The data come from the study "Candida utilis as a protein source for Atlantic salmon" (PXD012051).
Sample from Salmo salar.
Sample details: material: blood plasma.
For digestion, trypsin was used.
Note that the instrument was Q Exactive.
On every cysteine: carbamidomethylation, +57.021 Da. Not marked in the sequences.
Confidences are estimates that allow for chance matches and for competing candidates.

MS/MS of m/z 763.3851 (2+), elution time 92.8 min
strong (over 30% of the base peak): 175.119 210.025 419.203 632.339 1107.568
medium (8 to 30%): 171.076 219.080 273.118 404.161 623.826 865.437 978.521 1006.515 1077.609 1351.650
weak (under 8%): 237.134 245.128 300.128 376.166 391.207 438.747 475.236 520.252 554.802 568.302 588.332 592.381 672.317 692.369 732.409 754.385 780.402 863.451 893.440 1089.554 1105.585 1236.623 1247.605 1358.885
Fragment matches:
175.119: y1 +R
520.252: y4 +VMD
732.409: y6 +VI
863.451: y7 +M
1107.568: y9 +PF
632.339: y10^2+ +R
419.203: b3 +FDR
893.440: b7
1006.515: b8 +I
1105.585: b9 +V
1236.623: b10 +M
1351.650: b11 +D
273.118: y2-NH3
404.161: y3-NH3
1089.554: y9-H2O
623.826: y10-NH3^2+
391.207: a3
865.437: a7
978.521: a8
754.385: parent-H2O^2+
245.128: PF internal
376.166: PFM internal
475.236: PFMV internal
ID: FDRPFMVIVMDR - almost certain, 99%
Chemical formula: C69H108N18O17S2 | Calculated mass: 1524.7581 Da | Mass error: -1.6 ppm | Bonds covered: 9 of 11 | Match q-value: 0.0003 | Protein match: Thyroxine-binding globulin (LOC106580072, A0A1S3NL72) | Organism: Salmo salar | Residues the ladder does not order: F1-D2, P4-F5